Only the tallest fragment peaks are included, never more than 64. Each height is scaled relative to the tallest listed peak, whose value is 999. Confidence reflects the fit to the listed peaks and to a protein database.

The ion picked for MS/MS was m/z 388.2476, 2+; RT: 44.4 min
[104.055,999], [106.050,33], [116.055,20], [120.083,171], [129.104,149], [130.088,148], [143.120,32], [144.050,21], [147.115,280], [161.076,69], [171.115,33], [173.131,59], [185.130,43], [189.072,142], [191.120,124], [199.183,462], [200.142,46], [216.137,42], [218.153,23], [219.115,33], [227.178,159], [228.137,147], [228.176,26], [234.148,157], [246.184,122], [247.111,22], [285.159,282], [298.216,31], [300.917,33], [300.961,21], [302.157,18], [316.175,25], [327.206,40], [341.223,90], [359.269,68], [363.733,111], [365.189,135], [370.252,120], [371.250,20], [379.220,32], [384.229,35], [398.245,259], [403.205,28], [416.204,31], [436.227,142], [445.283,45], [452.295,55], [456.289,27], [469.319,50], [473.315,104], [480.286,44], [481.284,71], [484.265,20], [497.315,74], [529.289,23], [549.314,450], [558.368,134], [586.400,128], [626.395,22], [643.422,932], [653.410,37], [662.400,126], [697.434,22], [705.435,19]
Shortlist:
1. LLLAMSK - 99%
Modified residues: none
Molecular formula: C35H66N8O9S
Error: +17.1 ppm
Backbone bonds with an ion: 6 of 6
Observed mass: 774.481 Da
Order not shown by the fragments: none
Identified fragments: {"147.115": "y1", "234.148": "y2", "365.189": "y3", "436.227": "y4", "549.314": "y5", "662.400": "y6", "227.178": "b2", "129.104": "y1-H2O", "130.088": "y1-NH3", "216.137": "y2-H2O", "199.183": "a2", "185.130": "int LA", "298.216": "int LLA", "316.175": "int LAM", "403.205": "int LAMS", "104.055": "immonium M"}
Probable co-eluting peptide: MGLNLVK, 2+, precursor 387.74. Ions: b2 189.072, y2 246.184, b3 302.157, y3 359.269, b4 416.204, y4 473.315, b5 529.289, y5 586.400, y6 643.422

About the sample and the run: Recorded for this sample: material: bacterial cells; medium: meat simulation medium; time: exponential growth phase. enzyme=trypsin. Instrument = Q Exactive HF-X; fragmentation = HCD.